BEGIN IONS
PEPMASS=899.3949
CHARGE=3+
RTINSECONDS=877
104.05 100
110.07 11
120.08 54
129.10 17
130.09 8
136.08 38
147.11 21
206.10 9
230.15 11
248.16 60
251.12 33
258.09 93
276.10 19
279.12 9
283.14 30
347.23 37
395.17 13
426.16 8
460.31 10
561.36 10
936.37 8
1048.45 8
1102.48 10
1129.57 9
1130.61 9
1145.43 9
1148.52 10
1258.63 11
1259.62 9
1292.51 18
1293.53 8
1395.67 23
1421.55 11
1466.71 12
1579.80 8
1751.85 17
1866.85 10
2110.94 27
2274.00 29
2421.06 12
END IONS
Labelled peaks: y1 +K (147.11); y2 +T (248.16); y3 +V (347.23); y4 +I (460.31); y5 +T (561.36); y9 (1129.57); y10 +E (1258.63); y11 +H (1395.67); y12 +A (1466.71); y13 +L (1579.80); y15 +GD (1751.85); y16 +D (1866.85); y18 +DE (2110.94); y19 +Y (2274.00); y20 +F (2421.06); b3 +GSM (276.10); y1-H2O (129.10); y1-NH3 (130.09); y2-H2O (230.15); b3-H2O (258.09); internal-MF-CO (251.12); internal-MF (279.12); internal-FYD (426.16); Imm-M (104.05); Imm-H (110.07); Imm-F (120.08); Imm-Y (136.08)
First choice: GSMFYDEDGDLAHEFYEETIVTK - firm, 99%
Modifications: none
Theoretical neutral mass: 2695.1636 Da
Residues the ladder does not order: G1-M3, D6-E7, G9-D10, F15-E18

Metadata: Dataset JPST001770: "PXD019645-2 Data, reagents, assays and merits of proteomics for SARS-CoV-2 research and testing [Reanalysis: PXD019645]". Proteins were digested with trypsin. Tandem mass spectra were obtained on Orbitrap Fusion Lumos.